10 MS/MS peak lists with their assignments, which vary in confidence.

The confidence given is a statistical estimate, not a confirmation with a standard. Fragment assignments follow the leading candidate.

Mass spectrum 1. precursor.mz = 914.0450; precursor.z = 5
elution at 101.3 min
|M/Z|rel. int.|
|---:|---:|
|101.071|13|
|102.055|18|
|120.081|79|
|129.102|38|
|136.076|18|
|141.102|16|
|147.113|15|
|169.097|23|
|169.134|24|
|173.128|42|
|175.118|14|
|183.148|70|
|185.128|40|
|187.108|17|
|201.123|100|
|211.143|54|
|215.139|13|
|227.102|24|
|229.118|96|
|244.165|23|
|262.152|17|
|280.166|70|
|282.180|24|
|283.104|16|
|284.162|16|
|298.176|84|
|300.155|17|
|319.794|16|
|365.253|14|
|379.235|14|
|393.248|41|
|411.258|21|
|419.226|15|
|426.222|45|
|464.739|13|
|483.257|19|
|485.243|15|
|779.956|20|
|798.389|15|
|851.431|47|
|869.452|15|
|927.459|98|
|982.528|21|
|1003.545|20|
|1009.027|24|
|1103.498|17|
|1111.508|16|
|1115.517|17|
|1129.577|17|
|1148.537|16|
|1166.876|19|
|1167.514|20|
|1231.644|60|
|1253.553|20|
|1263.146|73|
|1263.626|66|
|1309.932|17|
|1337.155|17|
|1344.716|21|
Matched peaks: no assignments
Possible sequences: none found
Measured neutral mass: 4565.189 Da

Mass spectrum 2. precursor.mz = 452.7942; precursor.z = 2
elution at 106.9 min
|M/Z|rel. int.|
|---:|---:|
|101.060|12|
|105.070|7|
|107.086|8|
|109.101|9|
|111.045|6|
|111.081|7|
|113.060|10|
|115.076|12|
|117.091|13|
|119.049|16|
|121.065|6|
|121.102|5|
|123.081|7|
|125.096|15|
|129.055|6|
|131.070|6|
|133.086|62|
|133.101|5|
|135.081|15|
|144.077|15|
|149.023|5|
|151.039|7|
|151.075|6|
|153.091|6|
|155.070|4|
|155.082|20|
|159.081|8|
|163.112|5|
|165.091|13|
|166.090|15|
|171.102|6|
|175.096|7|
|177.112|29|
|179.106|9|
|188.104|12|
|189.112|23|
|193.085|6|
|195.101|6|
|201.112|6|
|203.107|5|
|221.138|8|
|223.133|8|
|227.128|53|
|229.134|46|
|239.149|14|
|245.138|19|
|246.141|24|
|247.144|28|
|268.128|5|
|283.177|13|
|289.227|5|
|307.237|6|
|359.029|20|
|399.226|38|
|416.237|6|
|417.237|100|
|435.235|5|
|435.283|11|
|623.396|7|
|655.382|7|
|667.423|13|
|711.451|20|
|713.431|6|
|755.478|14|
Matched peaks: no assignments
Possible sequences: not identified
Measured neutral mass: 903.574 Da

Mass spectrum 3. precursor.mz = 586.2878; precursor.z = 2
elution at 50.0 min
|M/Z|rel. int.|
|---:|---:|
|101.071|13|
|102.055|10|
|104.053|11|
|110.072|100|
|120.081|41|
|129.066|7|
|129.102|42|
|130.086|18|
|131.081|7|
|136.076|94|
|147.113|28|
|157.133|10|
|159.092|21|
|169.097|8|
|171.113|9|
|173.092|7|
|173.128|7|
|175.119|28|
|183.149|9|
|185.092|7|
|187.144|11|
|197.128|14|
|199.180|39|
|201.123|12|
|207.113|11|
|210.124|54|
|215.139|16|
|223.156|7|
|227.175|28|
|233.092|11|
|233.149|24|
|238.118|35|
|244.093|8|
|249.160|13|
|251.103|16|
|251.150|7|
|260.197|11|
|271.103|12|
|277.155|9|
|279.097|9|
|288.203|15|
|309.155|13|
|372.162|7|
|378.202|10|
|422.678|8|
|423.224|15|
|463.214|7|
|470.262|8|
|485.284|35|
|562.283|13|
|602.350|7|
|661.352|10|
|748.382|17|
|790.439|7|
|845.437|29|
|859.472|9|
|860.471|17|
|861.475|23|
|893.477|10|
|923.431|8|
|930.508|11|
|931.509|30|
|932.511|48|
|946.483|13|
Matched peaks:
  102.055 imm E
  120.081 imm F
  129.102 y1-H2O
  130.086 y1-NH3
  136.076 imm Y
  147.113 y1
  251.103 a2
  260.197 y2
  279.097 b2
  602.350 y5
  893.477 y8
Possible sequences:
  YDGSFENVIK 55%
Measured neutral mass: 1170.561 Da

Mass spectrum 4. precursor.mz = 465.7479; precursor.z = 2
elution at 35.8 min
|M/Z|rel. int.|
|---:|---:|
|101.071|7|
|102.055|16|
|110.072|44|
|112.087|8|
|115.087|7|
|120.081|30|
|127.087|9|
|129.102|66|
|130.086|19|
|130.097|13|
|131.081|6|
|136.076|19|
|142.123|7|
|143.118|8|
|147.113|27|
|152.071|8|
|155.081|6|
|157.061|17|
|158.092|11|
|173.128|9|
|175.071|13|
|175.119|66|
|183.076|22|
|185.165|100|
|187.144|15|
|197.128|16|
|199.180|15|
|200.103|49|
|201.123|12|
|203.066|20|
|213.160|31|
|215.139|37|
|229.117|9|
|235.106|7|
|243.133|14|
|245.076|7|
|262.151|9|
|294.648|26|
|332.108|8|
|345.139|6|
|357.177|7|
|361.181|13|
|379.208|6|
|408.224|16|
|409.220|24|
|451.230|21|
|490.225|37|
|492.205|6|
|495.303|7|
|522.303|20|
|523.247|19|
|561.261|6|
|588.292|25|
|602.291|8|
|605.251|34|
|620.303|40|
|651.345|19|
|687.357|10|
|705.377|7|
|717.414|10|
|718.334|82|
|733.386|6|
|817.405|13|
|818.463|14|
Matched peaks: no assignments
Possible sequences: unassigned
Measured neutral mass: 929.481 Da

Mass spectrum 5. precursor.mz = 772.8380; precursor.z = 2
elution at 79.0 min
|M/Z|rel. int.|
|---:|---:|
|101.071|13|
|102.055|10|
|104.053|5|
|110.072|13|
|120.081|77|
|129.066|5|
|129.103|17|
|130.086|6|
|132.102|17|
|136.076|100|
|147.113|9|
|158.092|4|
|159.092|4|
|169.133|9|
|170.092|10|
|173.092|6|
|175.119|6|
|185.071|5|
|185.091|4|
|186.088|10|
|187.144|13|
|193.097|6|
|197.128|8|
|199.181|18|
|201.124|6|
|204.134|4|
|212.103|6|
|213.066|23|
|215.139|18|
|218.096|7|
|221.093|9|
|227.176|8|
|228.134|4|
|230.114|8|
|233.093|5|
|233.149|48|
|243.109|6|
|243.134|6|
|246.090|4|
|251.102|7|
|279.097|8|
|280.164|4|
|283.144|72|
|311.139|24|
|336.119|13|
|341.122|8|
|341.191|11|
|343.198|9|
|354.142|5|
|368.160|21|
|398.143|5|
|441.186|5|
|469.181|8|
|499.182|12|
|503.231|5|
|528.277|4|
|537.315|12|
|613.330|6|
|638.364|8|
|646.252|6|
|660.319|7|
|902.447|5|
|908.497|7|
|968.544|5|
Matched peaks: no assignments
Possible sequences: none found
Measured neutral mass: 1543.661 Da

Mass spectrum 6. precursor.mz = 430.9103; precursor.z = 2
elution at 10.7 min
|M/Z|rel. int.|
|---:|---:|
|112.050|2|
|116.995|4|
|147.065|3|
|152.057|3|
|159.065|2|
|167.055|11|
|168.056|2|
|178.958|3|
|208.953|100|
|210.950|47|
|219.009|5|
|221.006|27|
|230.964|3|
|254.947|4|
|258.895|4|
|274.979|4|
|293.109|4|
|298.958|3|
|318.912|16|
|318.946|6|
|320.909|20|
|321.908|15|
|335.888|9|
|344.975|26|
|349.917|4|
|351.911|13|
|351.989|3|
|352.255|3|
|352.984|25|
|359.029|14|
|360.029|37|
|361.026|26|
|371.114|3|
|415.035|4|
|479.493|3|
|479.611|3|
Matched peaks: no assignments
Possible sequences: no confident match
Measured neutral mass: 859.806 Da

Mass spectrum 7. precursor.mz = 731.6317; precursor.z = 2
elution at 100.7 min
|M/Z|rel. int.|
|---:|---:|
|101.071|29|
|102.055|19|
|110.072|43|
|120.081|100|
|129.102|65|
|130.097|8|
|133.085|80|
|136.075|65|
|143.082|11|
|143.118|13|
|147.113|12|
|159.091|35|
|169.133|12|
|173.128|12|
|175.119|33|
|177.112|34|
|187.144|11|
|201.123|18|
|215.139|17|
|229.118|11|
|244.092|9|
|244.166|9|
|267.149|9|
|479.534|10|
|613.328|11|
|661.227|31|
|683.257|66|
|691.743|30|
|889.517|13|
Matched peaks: no assignments
Possible sequences: no peptide assigned
Measured neutral mass: 1461.249 Da

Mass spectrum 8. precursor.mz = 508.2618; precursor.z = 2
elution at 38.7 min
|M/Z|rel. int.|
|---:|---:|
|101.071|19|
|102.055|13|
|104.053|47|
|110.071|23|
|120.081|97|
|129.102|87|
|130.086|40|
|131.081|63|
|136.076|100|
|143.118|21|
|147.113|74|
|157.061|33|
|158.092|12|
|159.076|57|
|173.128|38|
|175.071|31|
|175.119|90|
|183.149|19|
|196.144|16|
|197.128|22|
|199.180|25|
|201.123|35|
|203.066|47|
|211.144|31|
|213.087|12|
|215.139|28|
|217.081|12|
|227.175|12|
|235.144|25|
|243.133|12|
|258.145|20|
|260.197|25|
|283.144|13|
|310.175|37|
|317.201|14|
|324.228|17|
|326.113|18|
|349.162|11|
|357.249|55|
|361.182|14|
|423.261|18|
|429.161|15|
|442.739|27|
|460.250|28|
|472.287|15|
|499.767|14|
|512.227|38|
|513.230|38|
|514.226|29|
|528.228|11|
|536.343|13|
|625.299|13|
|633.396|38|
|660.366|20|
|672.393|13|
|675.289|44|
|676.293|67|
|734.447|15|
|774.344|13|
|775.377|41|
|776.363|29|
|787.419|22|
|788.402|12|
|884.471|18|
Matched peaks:
  102.055 imm E
  104.053 imm M
  129.102 y1-H2O
  130.086 y1-NH3
  147.113 y1
  260.197 y2
  326.113 b3-H2O
  357.249 y3
  442.739 y8++
  672.393 y6
  787.419 y7
  884.471 y8
Possible sequences:
  MPDSEVPLK 95%
Measured neutral mass: 1014.509 Da

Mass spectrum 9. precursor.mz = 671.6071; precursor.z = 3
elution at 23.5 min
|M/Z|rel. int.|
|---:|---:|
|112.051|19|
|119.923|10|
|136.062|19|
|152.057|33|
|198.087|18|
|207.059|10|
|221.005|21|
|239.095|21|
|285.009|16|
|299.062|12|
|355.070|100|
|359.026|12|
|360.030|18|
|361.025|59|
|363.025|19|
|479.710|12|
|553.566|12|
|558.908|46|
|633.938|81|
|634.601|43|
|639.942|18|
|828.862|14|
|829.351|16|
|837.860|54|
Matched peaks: no assignments
Possible sequences: no reliable match
Measured neutral mass: 2011.799 Da

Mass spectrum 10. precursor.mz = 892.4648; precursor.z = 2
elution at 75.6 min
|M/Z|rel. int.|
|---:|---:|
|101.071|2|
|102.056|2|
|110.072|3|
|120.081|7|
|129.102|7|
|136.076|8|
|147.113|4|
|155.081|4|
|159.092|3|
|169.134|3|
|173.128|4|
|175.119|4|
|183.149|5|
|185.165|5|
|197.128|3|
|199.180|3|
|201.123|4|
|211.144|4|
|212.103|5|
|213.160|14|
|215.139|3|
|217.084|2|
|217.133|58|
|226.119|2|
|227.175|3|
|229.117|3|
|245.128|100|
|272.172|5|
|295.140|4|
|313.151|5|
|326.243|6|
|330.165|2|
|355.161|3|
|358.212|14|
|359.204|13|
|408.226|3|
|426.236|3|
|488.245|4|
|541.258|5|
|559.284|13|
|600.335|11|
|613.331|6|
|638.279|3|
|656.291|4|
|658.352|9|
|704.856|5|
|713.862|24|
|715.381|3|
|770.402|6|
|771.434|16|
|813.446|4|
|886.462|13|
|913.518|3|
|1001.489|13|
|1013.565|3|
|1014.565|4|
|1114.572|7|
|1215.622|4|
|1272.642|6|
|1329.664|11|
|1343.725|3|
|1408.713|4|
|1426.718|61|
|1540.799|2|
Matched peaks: no assignments
Possible sequences: none found
Measured neutral mass: 1782.915 Da

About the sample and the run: Sample from Drosophila melanogaster. Proteolysis: trypsin. Instrument: Q Exactive, HCD.